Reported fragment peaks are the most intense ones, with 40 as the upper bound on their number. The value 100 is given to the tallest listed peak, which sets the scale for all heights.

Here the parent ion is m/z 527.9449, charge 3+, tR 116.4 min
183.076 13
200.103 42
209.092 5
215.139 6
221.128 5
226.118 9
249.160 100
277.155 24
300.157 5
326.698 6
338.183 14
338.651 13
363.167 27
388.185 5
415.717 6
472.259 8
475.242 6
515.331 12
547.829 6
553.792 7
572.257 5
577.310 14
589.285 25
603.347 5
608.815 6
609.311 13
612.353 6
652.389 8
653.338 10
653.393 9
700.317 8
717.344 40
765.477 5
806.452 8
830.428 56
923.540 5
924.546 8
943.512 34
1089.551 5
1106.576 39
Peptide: YIAQYLLQNHYR
Estimated confidence: secure, 99%
Mods: none | Chemical formula: C74H108N20O19 | Monoisotopic mass: 1580.8100 Da | Bond coverage: 8 of 11 | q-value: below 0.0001 | Protein: Carboxyl-terminal protease (prc, Q8KDJ6) | Measured neutral mass: 1580.813 Da
Assignments:
200.103 → internal AQ
249.160 → a2
277.155 → b2
338.183 → y2
363.167 → internal AQY
415.717 → y6²⁺
472.259 → y7²⁺
475.242 → y3
553.792 → y8²⁺
572.257 → y4-NH3
589.285 → y4
609.311 → y9-NH3²⁺
653.338 → y10²⁺
700.317 → y5-NH3
717.344 → y5
830.428 → y6
943.512 → y7
1106.576 → y8
Likely also present: DKLEGIASLHGGIIR [z=3] - y5 515.331, y6 652.389, y7 765.477, y9 923.540

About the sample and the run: Taxon: Chlorobaculum tepidum TLS. The protein sample was treated with trypsin for digestion. Fragmentation: HCD.